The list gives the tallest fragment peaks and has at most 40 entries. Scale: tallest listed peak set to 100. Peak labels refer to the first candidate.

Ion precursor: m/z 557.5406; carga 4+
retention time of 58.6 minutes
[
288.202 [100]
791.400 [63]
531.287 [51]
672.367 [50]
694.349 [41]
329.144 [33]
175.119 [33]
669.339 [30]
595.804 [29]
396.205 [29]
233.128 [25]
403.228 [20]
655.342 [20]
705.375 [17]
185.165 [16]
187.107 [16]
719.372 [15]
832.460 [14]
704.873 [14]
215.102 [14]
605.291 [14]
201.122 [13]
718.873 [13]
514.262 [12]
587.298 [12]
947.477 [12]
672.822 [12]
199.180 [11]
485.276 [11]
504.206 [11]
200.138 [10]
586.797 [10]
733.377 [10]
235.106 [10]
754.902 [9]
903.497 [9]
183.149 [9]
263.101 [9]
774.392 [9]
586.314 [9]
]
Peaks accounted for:
ion	m/z
y1	175.12
int VD-CO	187.11
int VD	215.10
int DF-CO	235.11
int DF	263.10
y2	288.20
y6++	396.21
y3	403.23
int PYQD	504.21
y4-NH3	514.26
y4	531.29
b5	586.31
b10-H2O++	586.80
b10-H2O++ isotope	587.30
b10++	595.80
b11++	669.34
y5	694.35
b12++	718.87
b12++ isotope	719.37
y6	791.40
b7	832.46
b8	947.48
ID: KINETFVDKDFVPYQDIR (99%)
Chemical formula: C102H155N25O31; Matched intensity: 66%; Bond coverage: 11 of 17; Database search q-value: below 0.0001; Source protein: Peptidyl-prolyl cis-trans isomerase-like 4 (PPIL4, Q8WUA2); Order not fixed by the main ion series: K1-T5, F6-V7, K9-D10

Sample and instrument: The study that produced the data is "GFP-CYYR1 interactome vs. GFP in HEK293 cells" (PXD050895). The sample comes from Homo sapiens. Experimental condition: strain: HEK293; material: cell lysate; extract: GFP-Trap affinity pull-down. Cleaved with trypsin. Fragment spectra were generated by HCD and measured on Q Exactive HF-X.